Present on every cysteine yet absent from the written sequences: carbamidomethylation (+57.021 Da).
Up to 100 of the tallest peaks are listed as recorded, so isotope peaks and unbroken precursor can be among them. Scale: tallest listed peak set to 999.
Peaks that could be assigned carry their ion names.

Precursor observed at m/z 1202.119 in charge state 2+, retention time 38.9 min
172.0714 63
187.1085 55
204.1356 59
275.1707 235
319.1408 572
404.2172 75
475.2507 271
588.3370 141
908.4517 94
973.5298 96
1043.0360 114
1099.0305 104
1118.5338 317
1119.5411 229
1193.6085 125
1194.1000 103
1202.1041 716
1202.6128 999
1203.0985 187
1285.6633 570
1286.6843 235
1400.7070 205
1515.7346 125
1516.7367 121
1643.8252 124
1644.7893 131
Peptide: not identified

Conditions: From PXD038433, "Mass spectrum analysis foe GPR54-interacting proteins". The sample analysed here came from Mus musculus. The study asks how the GPCR Gpr54, activated by kisspeptin-10 (Kp-10), controls Src kinase activity in osteoclasts. Gpr54 was immunoprecipitated from RAW264.7 macrophage lysates with or without 20 minutes of Kp-10 treatment, and co-precipitated proteins, especially phosphatases, were identified by label-free mass spectrometry. Recorded for this sample: strain: RAW264.7; material: macrophage cell line whole-cell lysate; time: 20 minutes; extract: anti-Gpr54 immunoprecipitation, on-bead tryptic digest. Enzyme used for proteolysis: trypsin. Fragment spectra were generated by HCD and measured on Q Exactive.